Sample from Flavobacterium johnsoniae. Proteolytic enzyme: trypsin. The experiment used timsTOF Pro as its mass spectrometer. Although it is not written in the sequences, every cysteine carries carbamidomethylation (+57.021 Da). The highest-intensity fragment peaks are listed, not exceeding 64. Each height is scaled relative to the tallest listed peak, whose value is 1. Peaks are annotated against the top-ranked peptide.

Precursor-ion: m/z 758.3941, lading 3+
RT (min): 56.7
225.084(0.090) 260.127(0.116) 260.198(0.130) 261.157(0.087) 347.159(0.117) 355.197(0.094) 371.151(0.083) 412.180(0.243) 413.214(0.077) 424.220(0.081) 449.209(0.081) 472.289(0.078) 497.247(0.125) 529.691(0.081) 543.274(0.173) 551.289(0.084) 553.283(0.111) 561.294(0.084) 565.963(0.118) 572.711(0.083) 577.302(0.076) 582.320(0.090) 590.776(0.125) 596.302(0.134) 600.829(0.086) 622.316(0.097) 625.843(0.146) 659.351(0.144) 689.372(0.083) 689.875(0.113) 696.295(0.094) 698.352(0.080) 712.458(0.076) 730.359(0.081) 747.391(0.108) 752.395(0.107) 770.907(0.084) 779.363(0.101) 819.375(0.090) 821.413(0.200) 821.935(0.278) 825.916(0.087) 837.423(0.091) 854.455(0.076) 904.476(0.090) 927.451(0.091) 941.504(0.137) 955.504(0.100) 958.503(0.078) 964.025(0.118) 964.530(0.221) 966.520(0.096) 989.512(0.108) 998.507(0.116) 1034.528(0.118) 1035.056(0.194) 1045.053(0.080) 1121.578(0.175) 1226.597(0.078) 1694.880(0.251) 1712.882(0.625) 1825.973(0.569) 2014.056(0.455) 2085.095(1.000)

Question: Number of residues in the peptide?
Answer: A total of 21 residues.

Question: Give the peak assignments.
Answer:
b3	260.13
y2	260.20
b4	347.16
b6-H2O	543.27
b6	561.29
y5-H2O	582.32
y12++	689.37
y12++ isotope	689.88
b14++	730.36
precursor-H2O+++	752.40
y13++	770.91
y14++	821.41
b16++	837.42
y16-H2O++	904.48
y9-NH3	941.50
y17-NH3++	955.50
y9	958.50
y17++	964.03
y17++ isotope	964.53
y18-H2O++	998.51
y19-NH3++	1034.53
y10	1121.58
y15-H2O	1694.88
y15	1712.88
y16	1825.97
y18	2014.06
y19	2085.10

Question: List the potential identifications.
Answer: STASTIATYQKYGSLTEPNIK - 99%